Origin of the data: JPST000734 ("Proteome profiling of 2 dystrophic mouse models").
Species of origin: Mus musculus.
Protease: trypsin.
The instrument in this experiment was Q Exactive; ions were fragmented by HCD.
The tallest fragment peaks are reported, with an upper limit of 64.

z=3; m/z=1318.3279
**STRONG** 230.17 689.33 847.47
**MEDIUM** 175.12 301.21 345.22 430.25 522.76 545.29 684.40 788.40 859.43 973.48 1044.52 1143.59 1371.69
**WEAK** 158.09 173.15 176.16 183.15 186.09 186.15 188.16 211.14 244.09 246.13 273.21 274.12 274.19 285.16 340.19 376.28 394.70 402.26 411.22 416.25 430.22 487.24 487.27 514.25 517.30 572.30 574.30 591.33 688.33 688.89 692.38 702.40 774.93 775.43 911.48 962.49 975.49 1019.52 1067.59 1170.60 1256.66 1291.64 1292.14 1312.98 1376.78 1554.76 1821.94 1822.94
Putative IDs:
1) [TMT6plex]-AEGSDVANAVLDGADC[Carbamidomethyl]IMLSGETAK[TMT6plex]GDYPLEAVR (almost certain, 99%)
Modifications: a TMT 6/10/11-plex tag on the N-terminus, carbamidomethylation on C16 and a TMT 6/10/11-plex tag on K25 | Chemical formula: C162[13C]8H276N42[15N]2O59S2 | Calculated monoisotopic mass: 3951.9600 Da | Precursor mass error: +0.5 ppm | Cleavages seen: 22 of 33 | From protein: Pyruvate kinase PKM (Pkm, P52480) | Residues: 343-376 | Protein's organism: Mus musculus | Precursor neutral mass: 3951.962 Da | Order not shown by the fragments: G13-L19, S20-E22, T23-A24, P29-E31
Ion assignments:
m/z 175.12: y1 +R
m/z 274.19: y2 +V
m/z 345.22: y3 +A
m/z 684.40: y6 +PLE
m/z 847.47: y7 +Y
m/z 962.49: y8 +D
m/z 1019.52: y9 +G
m/z 1376.78: y10 +K[TMT6plex]
m/z 688.89: y10²⁺
m/z 774.93: y12²⁺ +TA
m/z 1821.94: y15 +SGE
m/z 911.48: y15²⁺
m/z 1291.64: y22²⁺
m/z 301.21: b1 +[TMT6plex]-A
m/z 430.25: b2 +E
m/z 487.27: b3 +G
m/z 574.30: b4 +S
m/z 689.33: b5 +D
m/z 788.40: b6 +V
m/z 859.43: b7 +A
m/z 973.48: b8 +N
m/z 1044.52: b9 +A
m/z 1143.59: b10 +V
m/z 1256.66: b11 +L
m/z 1371.69: b12 +D
m/z 158.09: y1-NH3
m/z 273.21: a1
m/z 402.26: a2
m/z 183.15: internal-PL-CO
m/z 186.09: internal-AN
m/z 211.14: internal-PL
m/z 244.09: internal-DGA
m/z 246.13: internal-C[Carbamidomethyl]I-CO
m/z 274.12: internal-C[Carbamidomethyl]I
m/z 285.16: internal-VAN
m/z 340.19: internal-PLE
m/z 411.22: internal-PLEA
m/z 230.17: cleaved tag
m/z 775.43: y12²⁺ isotope
m/z 1292.14: y22²⁺ isotope
m/z 1822.94: y15 isotope